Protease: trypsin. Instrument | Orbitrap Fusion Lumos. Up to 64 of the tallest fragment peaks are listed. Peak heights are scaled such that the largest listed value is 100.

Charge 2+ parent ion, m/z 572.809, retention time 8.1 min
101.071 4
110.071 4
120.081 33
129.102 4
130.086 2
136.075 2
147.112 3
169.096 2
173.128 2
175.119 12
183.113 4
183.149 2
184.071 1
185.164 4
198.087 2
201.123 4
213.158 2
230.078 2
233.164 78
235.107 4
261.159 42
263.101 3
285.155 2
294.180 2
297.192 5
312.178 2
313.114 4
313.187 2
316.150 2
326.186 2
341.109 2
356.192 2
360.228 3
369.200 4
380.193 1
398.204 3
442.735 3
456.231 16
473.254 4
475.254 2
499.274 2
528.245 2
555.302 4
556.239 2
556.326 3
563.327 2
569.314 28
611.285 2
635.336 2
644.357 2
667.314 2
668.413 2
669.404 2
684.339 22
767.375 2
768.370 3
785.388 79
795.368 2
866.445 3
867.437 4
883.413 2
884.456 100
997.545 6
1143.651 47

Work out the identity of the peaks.
110.071 [immonium H], 120.081 [immonium F], 173.128 [internal-VT-28], 175.119 [y1], 183.113 [internal-VT-18], 185.164 [internal-IV-28], 201.123 [internal-VT], 213.158 [internal-IV], 233.164 [a2], 261.159 [b2], 312.178 [y2], 316.150 [internal-VTD], 360.228 [b3], 369.200 [y3], 442.735 [y8^2], 456.231 [y4], 499.274 [y9^2], 569.314 [y5], 667.314 [y6-17], 684.339 [y6], 767.375 [y7-18], 768.370 [y7-17], 785.388 [y7], 866.445 [y8-18], 867.437 [y8-17], 884.456 [y8], 997.545 [y9]

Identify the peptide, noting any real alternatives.
FIVTDLSGHR (confidence 99%)

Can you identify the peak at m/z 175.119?
m/z 175.119 is due to y1, that is, the last residue (R), charge 1+.

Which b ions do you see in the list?
b2 and b3.

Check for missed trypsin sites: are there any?
It has none.

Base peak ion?
For m/z 884.456, the assignment is y8: the last 8 residues (VTDLSGHR), charge 1+.